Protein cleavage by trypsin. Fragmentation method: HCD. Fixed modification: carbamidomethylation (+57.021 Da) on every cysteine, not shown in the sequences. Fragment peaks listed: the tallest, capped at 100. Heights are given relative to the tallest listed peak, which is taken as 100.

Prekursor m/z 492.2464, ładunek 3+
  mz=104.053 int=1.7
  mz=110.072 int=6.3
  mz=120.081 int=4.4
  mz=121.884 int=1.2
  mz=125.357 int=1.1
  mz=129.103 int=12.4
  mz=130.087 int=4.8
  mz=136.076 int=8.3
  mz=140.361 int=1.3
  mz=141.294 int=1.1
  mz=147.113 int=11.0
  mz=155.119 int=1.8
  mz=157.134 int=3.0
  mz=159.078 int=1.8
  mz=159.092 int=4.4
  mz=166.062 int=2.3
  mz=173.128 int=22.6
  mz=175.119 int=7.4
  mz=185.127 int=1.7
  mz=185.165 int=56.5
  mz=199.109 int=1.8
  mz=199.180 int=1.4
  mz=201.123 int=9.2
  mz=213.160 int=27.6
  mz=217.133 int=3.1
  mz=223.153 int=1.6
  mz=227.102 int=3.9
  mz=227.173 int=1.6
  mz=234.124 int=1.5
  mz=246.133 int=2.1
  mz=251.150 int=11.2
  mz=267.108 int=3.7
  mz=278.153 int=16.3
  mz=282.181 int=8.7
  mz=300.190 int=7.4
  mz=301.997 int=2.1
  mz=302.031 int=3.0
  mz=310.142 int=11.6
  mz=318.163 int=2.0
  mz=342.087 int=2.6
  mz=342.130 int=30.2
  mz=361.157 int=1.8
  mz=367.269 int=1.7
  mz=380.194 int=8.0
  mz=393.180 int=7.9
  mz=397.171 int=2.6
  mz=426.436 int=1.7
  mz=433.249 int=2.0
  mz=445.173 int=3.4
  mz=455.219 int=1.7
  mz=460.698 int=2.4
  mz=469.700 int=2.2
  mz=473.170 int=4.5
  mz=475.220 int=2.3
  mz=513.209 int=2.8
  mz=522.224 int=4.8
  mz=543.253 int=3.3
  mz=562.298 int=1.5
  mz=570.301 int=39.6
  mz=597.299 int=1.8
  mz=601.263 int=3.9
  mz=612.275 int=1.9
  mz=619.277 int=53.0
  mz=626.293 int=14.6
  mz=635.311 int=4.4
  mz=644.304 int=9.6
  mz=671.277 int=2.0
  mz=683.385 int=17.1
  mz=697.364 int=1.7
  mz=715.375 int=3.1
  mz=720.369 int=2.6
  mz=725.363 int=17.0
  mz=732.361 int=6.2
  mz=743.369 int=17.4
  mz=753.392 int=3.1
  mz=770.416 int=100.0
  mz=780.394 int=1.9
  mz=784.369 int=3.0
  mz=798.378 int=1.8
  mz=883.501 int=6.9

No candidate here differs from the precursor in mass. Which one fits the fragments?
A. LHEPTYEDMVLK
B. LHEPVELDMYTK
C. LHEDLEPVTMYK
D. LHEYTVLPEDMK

Pick D, LHEYTVLPEDMK. Matched b and y ions: 3 for A, 3 for B, 3 for C and 12 for D.

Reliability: 99%
Fragment assignments: 104.053 is immonium M, 110.072 is immonium H, 129.103 is y1-H2O+, 130.087 is y1-NH3+, 136.076 is immonium Y, 147.113 is y1+, 223.153 is a2+, 251.150 is b2+, 278.153 is y2+, 310.142 is y5++, 342.130 is PED internal, 380.194 is b3+, 393.180 is y3+, 473.170 is PEDM internal, 522.224 is y4+, 543.253 is b4+, 601.263 is y5-H2O+, 619.277 is y5+, 626.293 is b5-H2O+, 644.304 is b5+, 715.375 is a6+, 725.363 is b6-H2O+, 732.361 is y6+, 743.369 is b6+